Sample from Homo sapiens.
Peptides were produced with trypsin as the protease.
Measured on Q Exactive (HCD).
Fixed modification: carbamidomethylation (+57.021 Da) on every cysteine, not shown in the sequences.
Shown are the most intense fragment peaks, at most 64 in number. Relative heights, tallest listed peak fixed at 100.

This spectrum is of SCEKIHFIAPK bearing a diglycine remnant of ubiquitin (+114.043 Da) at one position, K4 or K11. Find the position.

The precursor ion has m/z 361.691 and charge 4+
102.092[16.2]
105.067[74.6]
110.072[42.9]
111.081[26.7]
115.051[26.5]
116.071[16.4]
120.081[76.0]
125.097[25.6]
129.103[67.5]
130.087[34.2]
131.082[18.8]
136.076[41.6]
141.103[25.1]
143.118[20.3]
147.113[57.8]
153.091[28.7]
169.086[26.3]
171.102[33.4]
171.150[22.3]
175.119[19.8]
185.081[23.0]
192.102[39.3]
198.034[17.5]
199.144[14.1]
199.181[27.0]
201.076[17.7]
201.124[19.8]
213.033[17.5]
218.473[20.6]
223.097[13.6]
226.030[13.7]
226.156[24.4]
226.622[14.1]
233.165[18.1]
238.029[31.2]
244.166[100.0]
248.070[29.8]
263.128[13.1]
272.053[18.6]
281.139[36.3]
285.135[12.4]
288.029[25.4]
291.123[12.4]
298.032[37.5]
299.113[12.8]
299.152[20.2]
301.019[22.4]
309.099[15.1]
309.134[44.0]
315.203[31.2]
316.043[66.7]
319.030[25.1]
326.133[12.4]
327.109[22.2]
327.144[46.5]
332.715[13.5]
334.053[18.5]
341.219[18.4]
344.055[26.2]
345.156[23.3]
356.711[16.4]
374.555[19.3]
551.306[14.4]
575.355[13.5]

Placement on K4 fits y1 at 147.113, y2 at 244.166 and y3 at 315.203; placement on K11 does not. The modification resides on K4; written in full, SCEK[+114.0429]IHFIAPK.

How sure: very strong
Annotated peaks: 110.07 imm. H, 120.08 imm. F, 129.10 y1-H2O, 130.09 y1-NH3, 147.11 y1, 226.16 y2-H2O, 244.17 y2, 248.07 b2, 315.20 y3, 356.71 y6(2+), 575.36 y5